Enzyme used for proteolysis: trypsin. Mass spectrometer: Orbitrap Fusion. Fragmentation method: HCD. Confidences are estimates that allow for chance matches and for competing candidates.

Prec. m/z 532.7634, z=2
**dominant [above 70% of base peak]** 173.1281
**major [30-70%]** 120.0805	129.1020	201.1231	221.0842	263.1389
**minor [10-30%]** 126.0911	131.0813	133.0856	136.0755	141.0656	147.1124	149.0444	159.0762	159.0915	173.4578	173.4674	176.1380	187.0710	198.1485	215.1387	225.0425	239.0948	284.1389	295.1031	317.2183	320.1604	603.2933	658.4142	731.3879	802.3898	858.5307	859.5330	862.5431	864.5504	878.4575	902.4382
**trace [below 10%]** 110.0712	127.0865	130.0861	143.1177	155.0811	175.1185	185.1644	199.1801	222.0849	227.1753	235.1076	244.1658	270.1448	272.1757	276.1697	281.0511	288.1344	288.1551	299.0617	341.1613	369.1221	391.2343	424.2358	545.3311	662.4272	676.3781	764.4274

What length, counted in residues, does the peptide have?
The peptide is 9 residues long.

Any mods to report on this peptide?
No, none.

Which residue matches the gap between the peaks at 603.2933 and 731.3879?
Taking the difference yields 128.0946, in agreement with lysine (K), residue mass 128.0950.

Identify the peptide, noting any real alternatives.
ADFKPWGPF
Match probability: 99%
Other possibilities: none

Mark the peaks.
120.0805  F immonium
263.1389  y2+
603.2933  y5+
802.3898  b7+
159.0915  W immonium
159.0762  a2+
878.4575  y7+
187.0710  b2+
320.1604  y3+
731.3879  y6+
341.1613  internal-PWG

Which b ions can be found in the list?
b2 and b7.